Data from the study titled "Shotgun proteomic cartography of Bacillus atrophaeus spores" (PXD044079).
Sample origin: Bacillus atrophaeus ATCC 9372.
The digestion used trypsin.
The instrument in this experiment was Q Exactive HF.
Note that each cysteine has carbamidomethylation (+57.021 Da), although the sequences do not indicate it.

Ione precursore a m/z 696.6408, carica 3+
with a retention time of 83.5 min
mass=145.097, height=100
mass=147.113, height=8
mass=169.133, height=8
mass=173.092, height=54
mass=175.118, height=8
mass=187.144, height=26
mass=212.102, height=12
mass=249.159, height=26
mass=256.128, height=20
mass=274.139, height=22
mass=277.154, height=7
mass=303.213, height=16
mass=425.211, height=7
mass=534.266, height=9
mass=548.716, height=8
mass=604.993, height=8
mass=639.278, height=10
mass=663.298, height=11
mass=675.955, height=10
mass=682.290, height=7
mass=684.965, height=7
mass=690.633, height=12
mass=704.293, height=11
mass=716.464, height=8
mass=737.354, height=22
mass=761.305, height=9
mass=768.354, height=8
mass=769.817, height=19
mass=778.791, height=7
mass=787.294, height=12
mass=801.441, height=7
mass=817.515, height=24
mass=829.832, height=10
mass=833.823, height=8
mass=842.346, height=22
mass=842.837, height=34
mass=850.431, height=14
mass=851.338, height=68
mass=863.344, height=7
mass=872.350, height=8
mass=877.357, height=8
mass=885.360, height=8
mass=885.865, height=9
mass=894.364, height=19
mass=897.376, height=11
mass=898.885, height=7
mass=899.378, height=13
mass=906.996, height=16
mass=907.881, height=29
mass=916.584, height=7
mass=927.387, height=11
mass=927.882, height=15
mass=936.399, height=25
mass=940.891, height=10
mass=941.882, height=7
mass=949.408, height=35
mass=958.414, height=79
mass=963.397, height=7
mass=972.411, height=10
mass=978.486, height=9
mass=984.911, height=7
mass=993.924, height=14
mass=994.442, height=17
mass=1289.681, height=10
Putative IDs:
1. TATIYMTFENSKEWNSK and a calcium ion in place of two protons (+37.947 Da), position not fixed by the fragments: 90%
Protein match: Spore coat protein GerQ (BATR1942_16855, A0ABM5M289)
Species: Bacillus atrophaeus
Precursor neutral mass: 2086.901 Da
Peak annotations:
mass=145.097, height=100 <a2>
mass=147.113, height=8 <y1>
mass=169.133, height=8 <none>
mass=173.092, height=54 <b2>
mass=175.118, height=8 <none>
mass=187.144, height=26 <none>
mass=212.102, height=12 <none>
mass=249.159, height=26 <int. IY-CO>
mass=256.128, height=20 <b3-H2O>
mass=274.139, height=22 <b3>
mass=277.154, height=7 <int. IY>
mass=303.213, height=16 <none>
mass=425.211, height=7 <none>
mass=534.266, height=9 <y4>
mass=548.716, height=8 <none>
mass=604.993, height=8 <none>
mass=639.278, height=10 <y15³⁺>
mass=663.298, height=11 <y5>
mass=675.955, height=10 <none>
mass=682.290, height=7 <none>
mass=684.965, height=7 <none>
mass=690.633, height=12 <precursor-H2O³⁺>
mass=704.293, height=11 <y11²⁺>
mass=716.464, height=8 <none>
mass=737.354, height=22 <none>
mass=761.305, height=9 <y12-NH3²⁺>
mass=768.354, height=8 <none>
mass=769.817, height=19 <y12²⁺>
mass=778.791, height=7 <none>
mass=787.294, height=12 <none>
mass=801.441, height=7 <none>
mass=817.515, height=24 <none>
mass=829.832, height=10 <none>
mass=833.823, height=8 <none>
mass=842.346, height=22 <y13-H2O²⁺>
mass=842.837, height=34 <y13-NH3²⁺>
mass=850.431, height=14 <none>
mass=851.338, height=68 <y13²⁺>
mass=863.344, height=7 <none>
mass=872.350, height=8 <none>
mass=877.357, height=8 <none>
mass=885.360, height=8 <none>
mass=885.865, height=9 <none>
mass=894.364, height=19 <none>
mass=897.376, height=11 <none>
mass=898.885, height=7 <y14-H2O²⁺>
mass=899.378, height=13 <y14-NH3²⁺>
mass=906.996, height=16 <none>
mass=907.881, height=29 <y14²⁺>
mass=916.584, height=7 <none>
mass=927.387, height=11 <none>
mass=927.882, height=15 <b15²⁺>
mass=936.399, height=25 <none>
mass=940.891, height=10 <none>
mass=941.882, height=7 <none>
mass=949.408, height=35 <y15-H2O²⁺>
mass=958.414, height=79 <y15²⁺>
mass=963.397, height=7 <none>
mass=972.411, height=10 <none>
mass=978.486, height=9 <none>
mass=984.911, height=7 <y16-H2O²⁺>
mass=993.924, height=14 <y16²⁺>
mass=994.442, height=17 <none>
mass=1289.681, height=10 <none>